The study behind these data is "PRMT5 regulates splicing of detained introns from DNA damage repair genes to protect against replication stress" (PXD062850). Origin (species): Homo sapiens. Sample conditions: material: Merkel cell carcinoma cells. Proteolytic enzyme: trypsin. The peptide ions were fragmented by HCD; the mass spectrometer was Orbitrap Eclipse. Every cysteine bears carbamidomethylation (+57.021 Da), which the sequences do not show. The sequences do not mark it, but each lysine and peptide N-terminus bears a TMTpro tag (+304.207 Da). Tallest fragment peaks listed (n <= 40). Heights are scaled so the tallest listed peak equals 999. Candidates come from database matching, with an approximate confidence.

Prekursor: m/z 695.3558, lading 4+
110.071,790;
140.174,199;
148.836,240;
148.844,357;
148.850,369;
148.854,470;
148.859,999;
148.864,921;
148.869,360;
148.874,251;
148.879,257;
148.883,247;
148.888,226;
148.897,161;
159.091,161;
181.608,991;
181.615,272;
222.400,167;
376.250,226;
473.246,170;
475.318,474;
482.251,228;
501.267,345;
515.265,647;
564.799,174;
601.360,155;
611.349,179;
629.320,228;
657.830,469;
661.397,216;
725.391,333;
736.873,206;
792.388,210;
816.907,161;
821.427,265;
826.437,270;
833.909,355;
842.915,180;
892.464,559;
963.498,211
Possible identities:
1) AVWCAHVEGWTTLHTNCK [99%]
Formula: C111[13C]14H190N30[15N]4O33S2
Mass error: -3.1 ppm
Explained intensity: 45%
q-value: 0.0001
Organism: Homo sapiens
Order taken from the database: W10-L13, C17-K18
Fragment annotation: H immonium = 110.071, b6^2 = 515.265, b5 = 892.464, b2 = 475.318, b9^2 = 657.830, y3 = 725.391, y4 = 826.437, b4 = 821.427, y5^2 = 482.251, b8^2 = 629.320, b1 = 376.250, b3 = 661.397, y5 = 963.498, b11-H2O^2 = 792.388, b12-H2O^2 = 842.915, y2 = 611.349, b7^2 = 564.799, y5-H2O^2 = 473.246, W immonium = 159.091, y11-H2O^2 = 816.907